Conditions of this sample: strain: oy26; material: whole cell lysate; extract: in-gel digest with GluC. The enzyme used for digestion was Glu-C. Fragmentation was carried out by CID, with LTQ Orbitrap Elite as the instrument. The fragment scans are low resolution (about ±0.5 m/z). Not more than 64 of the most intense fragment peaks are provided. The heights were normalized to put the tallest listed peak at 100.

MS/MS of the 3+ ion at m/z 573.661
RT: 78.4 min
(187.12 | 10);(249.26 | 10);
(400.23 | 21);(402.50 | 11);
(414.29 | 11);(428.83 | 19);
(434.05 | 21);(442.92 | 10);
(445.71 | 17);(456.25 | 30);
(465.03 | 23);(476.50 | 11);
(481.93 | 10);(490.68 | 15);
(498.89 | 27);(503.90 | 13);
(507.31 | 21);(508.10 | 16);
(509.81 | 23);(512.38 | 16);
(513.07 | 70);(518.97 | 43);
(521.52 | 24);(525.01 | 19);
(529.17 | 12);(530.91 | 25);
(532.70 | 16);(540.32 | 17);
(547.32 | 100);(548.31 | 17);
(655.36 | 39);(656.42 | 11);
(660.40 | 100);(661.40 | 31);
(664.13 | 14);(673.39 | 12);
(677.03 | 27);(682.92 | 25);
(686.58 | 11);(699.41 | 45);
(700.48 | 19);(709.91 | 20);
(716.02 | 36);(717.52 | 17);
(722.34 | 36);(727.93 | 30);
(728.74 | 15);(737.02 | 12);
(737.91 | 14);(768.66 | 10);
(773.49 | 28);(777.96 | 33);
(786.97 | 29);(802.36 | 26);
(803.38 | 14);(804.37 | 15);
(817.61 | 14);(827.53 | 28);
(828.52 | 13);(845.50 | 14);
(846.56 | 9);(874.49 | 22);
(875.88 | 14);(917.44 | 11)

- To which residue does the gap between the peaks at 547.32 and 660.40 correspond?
  Gap 113.08: leucine or isoleucine (L/I), residue mass 113.08.

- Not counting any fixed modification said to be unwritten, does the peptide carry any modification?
  No, nothing to report.

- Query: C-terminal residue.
  Glutamate (E)

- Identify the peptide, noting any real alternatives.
  1. EFAKQLKTILGDKVE: 0.99

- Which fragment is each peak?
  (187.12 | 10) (none);(249.26 | 10) (none);
(400.23 | 21) (none);(402.50 | 11) (none);
(414.29 | 11) (none);(428.83 | 19) (none);
(434.05 | 21) (none);(442.92 | 10) (none);
(445.71 | 17) (none);(456.25 | 30) (none);
(465.03 | 23) (none);(476.50 | 11) (none);
(481.93 | 10) (none);(490.68 | 15) (none);
(498.89 | 27) (none);(503.90 | 13) (none);
(507.31 | 21) (none);(508.10 | 16) (none);
(509.81 | 23) (none);(512.38 | 16) (none);
(513.07 | 70) (none);(518.97 | 43) (none);
(521.52 | 24) (none);(525.01 | 19) (none);
(529.17 | 12) (none);(530.91 | 25) (none);
(532.70 | 16) (none);(540.32 | 17) (none);
(547.32 | 100) (y5);(548.31 | 17) (y5 isotope);
(655.36 | 39) (none);(656.42 | 11) (none);
(660.40 | 100) (y6);(661.40 | 31) (y6 isotope);
(664.13 | 14) (none);(673.39 | 12) (none);
(677.03 | 27) (none);(682.92 | 25) (none);
(686.58 | 11) (y12 2+);(699.41 | 45) (b6-H2O);
(700.48 | 19) (b6-H2O isotope);(709.91 | 20) (none);
(716.02 | 36) (none);(717.52 | 17) (b6);
(722.34 | 36) (y13 2+);(727.93 | 30) (none);
(728.74 | 15) (none);(737.02 | 12) (b13 2+);
(737.91 | 14) (none);(768.66 | 10) (none);
(773.49 | 28) (y7);(777.96 | 33) (none);
(786.97 | 29) (none);(802.36 | 26) (none);
(803.38 | 14) (none);(804.37 | 15) (none);
(817.61 | 14) (none);(827.53 | 28) (none);
(828.52 | 13) (none);(845.50 | 14) (b7);
(846.56 | 9) (b7 isotope);(874.49 | 22) (y8);
(875.88 | 14) (none);(917.44 | 11) (none)

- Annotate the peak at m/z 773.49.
  The ion observed at m/z 773.49 is y7. It represents the last 7 residues (ILGDKVE), charge 1+.